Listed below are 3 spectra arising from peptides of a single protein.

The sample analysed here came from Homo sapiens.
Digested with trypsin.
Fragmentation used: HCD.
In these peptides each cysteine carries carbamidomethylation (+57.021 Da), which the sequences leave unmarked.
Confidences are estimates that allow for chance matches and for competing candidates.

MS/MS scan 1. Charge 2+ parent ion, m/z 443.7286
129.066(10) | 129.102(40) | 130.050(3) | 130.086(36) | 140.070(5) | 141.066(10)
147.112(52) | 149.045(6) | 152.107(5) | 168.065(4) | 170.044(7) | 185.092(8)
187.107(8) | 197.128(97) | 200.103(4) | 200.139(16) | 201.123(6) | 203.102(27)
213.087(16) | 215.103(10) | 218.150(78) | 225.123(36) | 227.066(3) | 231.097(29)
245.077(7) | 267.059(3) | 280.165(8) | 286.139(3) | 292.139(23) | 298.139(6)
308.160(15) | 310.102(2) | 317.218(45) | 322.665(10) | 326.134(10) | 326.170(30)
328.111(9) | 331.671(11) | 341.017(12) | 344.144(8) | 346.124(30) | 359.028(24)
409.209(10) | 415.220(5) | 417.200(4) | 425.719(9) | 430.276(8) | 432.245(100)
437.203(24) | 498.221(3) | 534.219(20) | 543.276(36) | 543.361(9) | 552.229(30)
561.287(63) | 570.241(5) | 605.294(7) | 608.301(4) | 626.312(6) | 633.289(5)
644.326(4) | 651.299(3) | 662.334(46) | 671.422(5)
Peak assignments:
| m/z | ion |
|---|---|
| 147.112 | y1 +K |
| 218.150 | y2 +A |
| 317.218 | y3 +V |
| 432.245 | y4 +D |
| 561.287 | y5 +E |
| 662.334 | y6 +T |
| 331.671 | y6^2+ |
| 225.123 | b2 +[-17.0265]-QL |
| 326.170 | b3 +T |
| 570.241 | b5 +ED |
| 129.102 | y1-H2O |
| 130.086 | y1-NH3 |
| 200.139 | y2-H2O |
| 201.123 | y2-NH3 |
| 415.220 | y4-NH3 |
| 543.276 | y5-H2O |
| 644.326 | y6-H2O |
| 322.665 | y6-H2O^2+ |
| 308.160 | b3-H2O |
| 437.203 | b4-H2O |
| 552.229 | b5-H2O |
| 651.299 | b6-H2O |
| 197.128 | a2 |
| 187.107 | int(DV-CO) |
| 203.102 | int(TE-CO) |
| 213.087 | int(TE-H2O) |
| 215.103 | int(DV) |
| 227.066 | int(ED-H2O) |
| 231.097 | int(TE) |
| 245.077 | int(ED) |
| 286.139 | int(DVA) |
| 326.134 | int(EDV-H2O) |
| 328.111 | int(TED-H2O) |
| 344.144 | int(EDV) |
| 346.124 | int(TED) |
Proposed sequence: [-17.0265]-QLTEDVAK
Match confidence: confident, 99%
Could also be: none found

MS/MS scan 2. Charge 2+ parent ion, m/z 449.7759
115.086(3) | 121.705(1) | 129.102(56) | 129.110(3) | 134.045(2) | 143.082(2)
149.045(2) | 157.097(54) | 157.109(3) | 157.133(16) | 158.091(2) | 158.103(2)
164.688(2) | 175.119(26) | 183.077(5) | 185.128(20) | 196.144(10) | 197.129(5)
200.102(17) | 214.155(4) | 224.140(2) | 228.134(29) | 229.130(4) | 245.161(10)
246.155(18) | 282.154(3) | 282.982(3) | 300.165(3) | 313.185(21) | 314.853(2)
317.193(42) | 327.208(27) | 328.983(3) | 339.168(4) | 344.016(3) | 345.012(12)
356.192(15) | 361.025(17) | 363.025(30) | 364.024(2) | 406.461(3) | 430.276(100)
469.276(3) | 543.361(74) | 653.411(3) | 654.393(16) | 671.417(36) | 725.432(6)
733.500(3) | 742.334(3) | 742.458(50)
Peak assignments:
| m/z | ion |
|---|---|
| 175.119 | y1 +R |
| 246.155 | y2 +A |
| 317.193 | y3 +A |
| 430.276 | y4 +L |
| 543.361 | y5 +I |
| 671.417 | y6 +Q |
| 742.458 | y7 +A |
| 157.097 | b1 +[+43.0058]-L |
| 228.134 | b2 +A |
| 356.192 | b3 +Q |
| 469.276 | b4 +I |
| 157.109 | y1-H2O |
| 158.091 | y1-NH3 |
| 229.130 | y2-NH3 |
| 300.165 | y3-NH3 |
| 654.393 | y6-NH3 |
| 725.432 | y7-NH3 |
| 339.168 | b3-NH3 |
| 129.102 | a1 |
| 115.086 | int(AA-CO) |
| 143.082 | int(AA) |
| 157.133 | int(LA-CO) |
| 185.128 | int(LA) |
| 200.102 | int(AQ) |
| 313.185 | int(AQI) |
Proposed sequence: [+43.0058]-LAQILAAR
Match confidence: confident, 99%
Could also be: none found

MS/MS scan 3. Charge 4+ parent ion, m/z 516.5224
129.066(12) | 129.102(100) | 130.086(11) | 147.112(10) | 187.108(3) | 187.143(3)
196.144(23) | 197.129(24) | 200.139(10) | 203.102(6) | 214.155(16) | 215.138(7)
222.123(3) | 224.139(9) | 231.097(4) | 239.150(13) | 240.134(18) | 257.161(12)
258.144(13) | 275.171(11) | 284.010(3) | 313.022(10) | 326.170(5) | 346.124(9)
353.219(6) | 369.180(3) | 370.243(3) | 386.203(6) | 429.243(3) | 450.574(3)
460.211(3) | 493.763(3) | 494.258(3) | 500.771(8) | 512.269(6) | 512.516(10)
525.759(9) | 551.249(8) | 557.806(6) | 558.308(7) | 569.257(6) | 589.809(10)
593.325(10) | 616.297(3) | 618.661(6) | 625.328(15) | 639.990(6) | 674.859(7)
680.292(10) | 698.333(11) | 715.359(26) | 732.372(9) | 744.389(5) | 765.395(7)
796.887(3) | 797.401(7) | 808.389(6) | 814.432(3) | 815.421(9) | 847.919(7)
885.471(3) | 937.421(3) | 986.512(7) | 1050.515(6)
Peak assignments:
| m/z | ion |
|---|---|
| 147.112 | y1 +K |
| 275.171 | y2 +Q |
| 551.249 | y4 +M[+15.9949]E |
| 680.292 | y5 +E |
| 808.389 | y6 +K |
| 937.421 | y7 +E |
| 1050.515 | y8 +L |
| 525.759 | y8^2+ |
| 589.809 | y9^2+ +K |
| 625.328 | y10^2+ +A |
| 674.859 | y11^2+ +V |
| 732.372 | y12^2+ +D |
| 796.887 | y13^2+ +E |
| 257.161 | b2 +KQ |
| 370.243 | b3 +L |
| 715.359 | b6 +TED |
| 814.432 | b7 +V |
| 885.471 | b8 +A |
| 129.102 | y1-H2O |
| 130.086 | y1-NH3 |
| 258.144 | y2-NH3 |
| 386.203 | y3-H2O |
| 616.297 | y5-CH4SO |
| 744.389 | y6-CH4SO |
| 460.211 | y7-H2O^2+ |
| 986.512 | y8-CH4SO |
| 493.763 | y8-CH4SO^2+ |
| 557.806 | y9-CH4SO^2+ |
| 593.325 | y10-CH4SO^2+ |
| 239.150 | b2-H2O |
| 240.134 | b2-NH3 |
| 353.219 | b3-NH3 |
| 698.333 | b6-NH3 |
| 797.401 | b7-NH3 |
| 512.269 | p-NH3^4+ |
| 187.143 | int(LT-CO) |
| 197.129 | int(LT-H2O) |
| 200.139 | int(AK) |
| 203.102 | int(TE-CO) |
| 215.138 | int(LT) |
| 231.097 | int(TE) |
| 346.124 | int(TED) |
| 512.516 | p-NH3^4+ isotope |
| 558.308 | y9-CH4SO^2+ isotope |
Proposed sequence: KQLTEDVAKLEKEM[+15.9949]EQK
Match confidence: confident, 99%
Could also be: none found

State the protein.
Deubiquitinase OTUD6B (OTUD6B, Q8N6M0).

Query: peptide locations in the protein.
KQLTEDVAKLEKEMEQK (46-62), QLTEDVAK (47-54), LAQILAAR (138-145).

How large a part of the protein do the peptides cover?
In residues: 25 of 293, or 9%.